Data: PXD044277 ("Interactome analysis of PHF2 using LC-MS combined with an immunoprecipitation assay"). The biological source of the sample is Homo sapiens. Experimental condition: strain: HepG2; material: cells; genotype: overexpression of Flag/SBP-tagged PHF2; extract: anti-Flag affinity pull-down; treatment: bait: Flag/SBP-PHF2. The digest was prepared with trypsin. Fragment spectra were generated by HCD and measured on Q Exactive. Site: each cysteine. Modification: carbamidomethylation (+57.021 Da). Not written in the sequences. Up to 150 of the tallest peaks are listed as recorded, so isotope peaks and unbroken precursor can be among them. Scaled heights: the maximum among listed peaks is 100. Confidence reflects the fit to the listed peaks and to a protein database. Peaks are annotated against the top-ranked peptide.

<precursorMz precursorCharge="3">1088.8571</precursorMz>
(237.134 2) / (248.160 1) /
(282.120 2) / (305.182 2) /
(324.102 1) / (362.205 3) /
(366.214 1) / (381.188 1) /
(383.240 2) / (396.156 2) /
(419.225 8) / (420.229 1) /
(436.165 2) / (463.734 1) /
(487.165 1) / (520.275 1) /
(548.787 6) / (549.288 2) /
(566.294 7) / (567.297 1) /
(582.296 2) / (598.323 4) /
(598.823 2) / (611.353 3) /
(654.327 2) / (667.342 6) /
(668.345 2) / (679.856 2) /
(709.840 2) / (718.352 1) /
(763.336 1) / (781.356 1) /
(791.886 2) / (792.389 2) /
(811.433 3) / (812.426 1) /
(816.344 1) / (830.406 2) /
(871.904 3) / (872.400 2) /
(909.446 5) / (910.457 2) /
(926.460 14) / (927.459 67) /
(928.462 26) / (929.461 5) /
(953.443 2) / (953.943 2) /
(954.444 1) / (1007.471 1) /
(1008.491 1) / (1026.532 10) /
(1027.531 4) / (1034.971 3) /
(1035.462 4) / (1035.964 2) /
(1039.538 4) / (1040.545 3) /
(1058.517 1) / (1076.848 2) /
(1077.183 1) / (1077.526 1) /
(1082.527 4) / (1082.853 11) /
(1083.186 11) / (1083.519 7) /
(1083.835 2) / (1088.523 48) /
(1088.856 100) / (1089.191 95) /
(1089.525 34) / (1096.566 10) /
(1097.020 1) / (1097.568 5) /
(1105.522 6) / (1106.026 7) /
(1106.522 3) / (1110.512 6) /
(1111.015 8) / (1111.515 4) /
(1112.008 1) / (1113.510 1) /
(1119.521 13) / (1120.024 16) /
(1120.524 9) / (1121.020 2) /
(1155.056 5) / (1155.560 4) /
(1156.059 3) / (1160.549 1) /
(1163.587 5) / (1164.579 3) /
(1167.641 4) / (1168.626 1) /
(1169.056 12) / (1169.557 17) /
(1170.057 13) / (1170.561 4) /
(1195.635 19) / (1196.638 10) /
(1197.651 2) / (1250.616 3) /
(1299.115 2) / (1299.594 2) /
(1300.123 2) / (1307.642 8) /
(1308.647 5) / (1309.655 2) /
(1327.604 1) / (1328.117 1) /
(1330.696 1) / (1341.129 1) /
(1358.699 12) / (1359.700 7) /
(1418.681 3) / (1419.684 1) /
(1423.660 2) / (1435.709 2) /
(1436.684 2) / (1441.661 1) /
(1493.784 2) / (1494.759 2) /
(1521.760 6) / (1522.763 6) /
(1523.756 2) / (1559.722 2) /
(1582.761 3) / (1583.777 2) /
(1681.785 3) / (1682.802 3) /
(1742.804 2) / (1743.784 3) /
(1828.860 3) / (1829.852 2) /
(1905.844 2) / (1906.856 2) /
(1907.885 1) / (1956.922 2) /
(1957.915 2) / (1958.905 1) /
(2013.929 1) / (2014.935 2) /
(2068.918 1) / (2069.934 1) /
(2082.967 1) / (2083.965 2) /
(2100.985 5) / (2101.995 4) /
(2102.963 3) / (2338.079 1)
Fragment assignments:
- y2, 248.160
- y3, 305.182
- y4, 362.205
- y5, 419.225
- y6, 566.294
- y7, 667.342
- y8, 830.406
- y9, 927.459
- y20++, 1119.521
- y21++, 1169.056
- b22++, 1299.594
- b24++, 1423.660
- y9-H2O, 909.446
- y19-NH3++, 1082.527
- y20-H2O++, 1110.512
- b20-H2O++, 1160.549
- precursor-H2O+++, 1082.853
- precursor+++, 1088.856
- internal YC, 324.102
- internal YYC, 487.165
- y5 M+1, 420.229
- y6 M+1, 567.297
- y7 M+1, 668.345
- y9-H2O M+1, 910.457
- y9 M+1, 928.462
- y9 M+2, 929.461
- precursor-H2O+++ M+1, 1083.186
- precursor-H2O+++ M+2, 1083.519
- precursor+++ M+1, 1089.191
- precursor+++ M+2, 1089.525
- y20-H2O++ M+1, 1111.015
- y20-H2O++ M+2, 1111.515
- y20-H2O++ M+3, 1112.008
- y20++ M+1, 1120.024
- y20++ M+2, 1120.524
- y20++ M+3, 1121.020
- y21++ M+1, 1169.557
- y21++ M+2, 1170.057
- y21++ M+3, 1170.561
Call: [+27.9949]-ISRVEAEDVGVYYCANLQELPYTFGGGTK (very low)